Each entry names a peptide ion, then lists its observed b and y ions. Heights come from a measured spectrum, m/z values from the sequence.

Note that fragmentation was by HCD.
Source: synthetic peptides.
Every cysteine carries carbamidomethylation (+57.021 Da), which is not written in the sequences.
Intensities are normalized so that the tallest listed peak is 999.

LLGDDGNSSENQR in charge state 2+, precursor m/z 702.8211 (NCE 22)
175.119,116 (y1);
227.175,550 (b2);
399.224,142 (b4);
417.220,134 (y3);
514.251,199 (b5);
546.263,190 (y4);
589.737,805 (y11^2+);
633.295,206 (y5);
646.279,505 (y12^2+);
685.315,488 (b7);
720.327,338 (y6);
891.391,343 (y8);
1006.418,310 (y9);
1178.467,999 (y11)

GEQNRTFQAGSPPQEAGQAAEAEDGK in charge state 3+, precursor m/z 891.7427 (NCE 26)
204.134,96 (y2);
319.161,34 (y3);
481.228,31 (b8^2+);
519.241,77 (y5);
588.773,33 (b11^2+);
648.284,34 (y6);
700.818,101 (y14^2+);
719.321,91 (y7);
749.344,999 (y15^2+);
749.855,759 (b14^2+);
790.358,72 (y8);
792.860,31 (y16^2+);
814.377,48 (b15^2+);
961.449,80 (b8);
975.438,149 (y10);
1032.486,32 (b9);
1046.475,131 (y11);
1089.507,56 (b10);
1175.517,63 (y12);
1176.539,592 (b11);
1400.629,125 (y14);
1497.682,39 (y15);
1498.703,58 (b14);
1987.899,26 (y20)

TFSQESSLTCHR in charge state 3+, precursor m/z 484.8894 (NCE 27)
175.119,38 (y1);
249.123,174 (b2);
287.132,40 (y4^2+);
312.178,40 (y2);
336.155,15 (b3);
343.674,17 (y5^2+);
387.190,20 (y6^2+);
430.706,48 (y7^2+);
464.214,17 (b4);
472.209,103 (y3);
495.227,87 (y8^2+);
559.256,76 (y9^2+);
573.256,195 (y4);
593.257,9 (b5);
602.772,999 (y10^2+);
676.307,109 (y11^2+);
686.340,80 (y5);
773.372,108 (y6);
860.404,170 (y7);
989.447,176 (y8)

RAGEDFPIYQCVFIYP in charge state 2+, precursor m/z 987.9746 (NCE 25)
116.071,83 (y1);
279.134,696 (y2);
589.285,32 (b10^2+);
669.301,157 (b11^2+);
676.305,162 (b6);
718.835,488 (b12^2+);
792.369,999 (b13^2+);
848.911,682 (b14^2+);
886.442,145 (b8);
930.443,295 (b15^2+);
1049.505,144 (b9);
1177.564,77 (b10);
1436.663,179 (b12)

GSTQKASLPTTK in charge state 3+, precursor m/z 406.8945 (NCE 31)
145.061,111 (b2);
147.113,327 (y1);
223.634,453 (y4^2+);
248.160,389 (y2);
349.208,252 (y3);
423.258,39 (y8^2+);
446.261,999 (y4);
486.261,38 (b10^2+);
502.262,31 (b5);
536.785,43 (b11^2+);
537.811,59 (y10^2+);
559.345,69 (y5);
573.299,77 (b6);
646.377,99 (y6);
660.331,236 (b7);
717.414,115 (y7);
773.415,37 (b8);
845.509,80 (y8)

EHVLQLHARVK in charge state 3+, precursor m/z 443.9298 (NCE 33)
147.113,101 (y1);
246.181,45 (y2);
267.109,614 (b2);
305.693,435 (y5^2+);
362.235,136 (y6^2+);
366.177,241 (b3);
402.282,134 (y3);
426.264,246 (y7^2+);
464.754,8 (b8^2+);
473.319,977 (y4);
479.261,115 (b4);
482.806,785 (y8^2+);
532.340,813 (y9^2+);
542.804,22 (b9^2+);
600.870,43 (y10^2+);
607.320,116 (b5);
610.378,999 (y5);
720.404,39 (b6);
723.462,465 (y6);
851.521,241 (y7);
964.605,54 (y8)

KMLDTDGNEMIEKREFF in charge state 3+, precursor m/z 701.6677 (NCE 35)
166.086,285 (y1);
260.143,209 (b2);
313.155,115 (y2);
363.700,63 (y5^2+);
373.227,175 (b3);
428.222,57 (y6^2+);
484.764,102 (y7^2+);
488.254,175 (b4);
502.721,70 (b9^2+);
550.284,138 (y8^2+);
589.301,52 (b5);
598.298,424 (y4);
614.805,65 (y9^2+);
671.827,51 (y10^2+);
700.337,299 (y11^2+);
704.328,113 (b6);
726.393,814 (y5);
757.851,128 (y12^2+);
761.350,150 (b7);
808.375,222 (y13^2+);
855.436,999 (y6);
865.888,247 (y14^2+);
875.393,224 (b8);
922.430,208 (y15^2+);
968.520,686 (y7);
987.950,152 (y16^2+);
1004.435,262 (b9);
1099.560,331 (y8);
1135.476,83 (b10);
1228.603,108 (y9);
1342.646,27 (y10);
1399.667,53 (y11);
1514.694,27 (y12)

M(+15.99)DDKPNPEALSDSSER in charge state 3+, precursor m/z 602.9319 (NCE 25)
175.119,23 (y1);
263.070,51 (b2);
297.130,3 (y5^2+);
304.162,11 (y2);
340.646,37 (y6^2+);
359.147,15 (b6^2+);
378.097,29 (b3);
391.194,44 (y3);
397.188,108 (y7^2+);
407.674,105 (b7^2+);
432.707,32 (y8^2+);
472.195,726 (b8^2+);
478.226,195 (y4);
506.192,23 (b4);
507.713,935 (b9^2+);
545.754,291 (y10^2+);
564.255,213 (b10^2+);
593.253,372 (y5);
607.772,93 (b11^2+);
651.302,15 (y12^2+);
665.285,20 (b12^2+);
680.285,999 (y6);
708.801,12 (b13^2+);
715.350,14 (y13^2+);
717.287,202 (b6);
772.863,59 (y14^2+);
793.369,419 (y7);
830.376,55 (y15^2+);
864.406,502 (y8);
943.383,63 (b8);
993.448,37 (y9);
1014.420,199 (b9);
1090.501,15 (y10);
1127.504,14 (b10)

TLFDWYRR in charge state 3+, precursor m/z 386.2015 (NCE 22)
175.119,9 (y1);
215.139,49 (b2);
340.685,100 (y4^2+);
362.207,1 (b3);
398.198,36 (y5^2+);
471.733,999 (y6^2+);
494.283,2 (y3);
528.275,172 (y7^2+);
680.363,1 (y4);
795.390,1 (y5)

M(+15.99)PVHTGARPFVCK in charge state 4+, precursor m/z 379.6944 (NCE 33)
147.113,284 (y1);
241.115,33 (b4^2+);
245.095,40 (b2);
307.143,540 (y2);
325.670,115 (y5^2+);
344.164,75 (b3);
391.538,489 (y10^3+);
403.721,71 (y6^2+);
406.212,188 (y3);
424.561,140 (y11^3+);
439.239,256 (y7^2+);
456.912,225 (y12^3+);
467.750,999 (y8^2+);
518.274,796 (y9^2+);
553.280,92 (y4);
555.779,47 (b10^2+);
586.803,331 (y10^2+);
636.338,45 (y11^2+);
650.333,115 (y5);
934.493,63 (y8);
1035.540,83 (y9)

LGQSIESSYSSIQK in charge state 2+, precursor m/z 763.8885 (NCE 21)
147.113,85 (y1);
171.113,28 (b2);
275.171,133 (y2);
299.171,239 (b3);
386.203,171 (b4);
388.255,52 (y3);
475.287,155 (y4);
499.287,217 (b5);
562.320,160 (y5);
628.330,134 (b6);
678.836,260 (y12^2+);
707.346,126 (y13^2+);
715.362,47 (b7);
725.383,136 (y6);
802.394,45 (b8);
812.415,200 (y7);
899.447,496 (y8);
965.457,46 (b9);
1028.490,999 (y9);
1052.490,45 (b10);
1139.521,14 (b11);
1141.573,243 (y10);
1228.606,389 (y11);
1252.606,40 (b12);
1380.664,56 (b13);
1413.686,27 (y13)

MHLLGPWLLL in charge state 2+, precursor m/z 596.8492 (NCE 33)
132.102,292 (y1);
245.186,501 (y2);
269.107,193 (b2);
382.191,319 (b3);
418.218,103 (b7^2+);
495.275,147 (b4);
552.296,302 (b5);
649.349,126 (b6);
835.428,999 (b7);
948.512,798 (b8)

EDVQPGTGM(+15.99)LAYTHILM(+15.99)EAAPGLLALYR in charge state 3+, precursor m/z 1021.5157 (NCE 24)
175.119,20 (y1);
245.077,167 (b2);
338.182,18 (y2);
344.145,201 (b3);
451.266,14 (y3);
451.777,60 (y8^2+);
472.204,263 (b4);
487.295,11 (y9^2+);
522.303,21 (y4);
569.257,19 (b5);
626.278,6 (b6);
635.388,21 (y5);
660.853,11 (y12^2+);
717.395,5 (y13^2+);
727.326,34 (b7);
748.472,4 (y6);
758.840,7 (b14^2+);
784.347,5 (b8);
805.493,18 (y7);
815.383,4 (b15^2+);
842.466,17 (y15^2+);
871.925,10 (b16^2+);
892.990,25 (y16^2+);
902.546,425 (y8);
931.383,6 (b9);
945.442,13 (b17^2+);
973.583,103 (y9);
974.522,26 (y17^2+);
1009.964,7 (b18^2+);
1010.040,29 (y18^2+);
1044.467,8 (b10);
1044.620,43 (y10);
1045.482,55 (b19^2+);
1066.582,27 (y19^2+);
1081.001,61 (b20^2+);
1115.504,10 (b11);
1129.527,3 (b21^2+);
1140.100,25 (y20^2+);
1168.611,83 (y21^2+);
1173.663,27 (y11);
1219.135,32 (y22^2+);
1247.645,52 (y23^2+);
1278.567,3 (b12);
1296.172,999 (y24^2+);
1320.698,40 (y12);
1360.201,16 (y25^2+);
1433.782,27 (y13);
1546.866,7 (y14);
1683.925,3 (y15)

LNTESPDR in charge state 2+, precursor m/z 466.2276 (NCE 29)
175.119,183 (y1);
228.134,389 (b2);
290.146,11 (y2);
329.182,82 (b3);
352.664,30 (y6^2+);
387.199,205 (y3);
409.686,7 (y7^2+);
458.225,36 (b4);
474.231,640 (y4);
603.273,300 (y5);
704.321,999 (y6);
818.364,354 (y7)